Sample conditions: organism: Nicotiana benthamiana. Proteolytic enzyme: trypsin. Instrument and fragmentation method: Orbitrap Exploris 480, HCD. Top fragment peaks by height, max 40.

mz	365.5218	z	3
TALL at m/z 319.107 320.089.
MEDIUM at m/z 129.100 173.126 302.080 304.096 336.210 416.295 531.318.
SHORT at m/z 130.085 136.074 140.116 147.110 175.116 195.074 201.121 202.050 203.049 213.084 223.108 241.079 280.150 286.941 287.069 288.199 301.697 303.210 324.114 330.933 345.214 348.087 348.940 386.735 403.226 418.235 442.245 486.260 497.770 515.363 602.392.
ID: EEM[Oxidation]SSVLRK
Probability: 90%
Next best: nothing close
PTMs: oxidation on M3 | Formula: C44H79N13O17S | Calculated monoisotopic mass: 1093.5438 Da | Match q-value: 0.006 | Precursor neutral mass: 1093.544 Da
What each peak is: y3 (416.295); y1-H2O (129.100); y6-H2O++ (336.210); y2 (303.210); y6++ (345.214); y5 (602.392); y1 (147.110); y1-NH3 (130.085); b2-H2O (241.079); y4 (515.363); y5++ (301.697)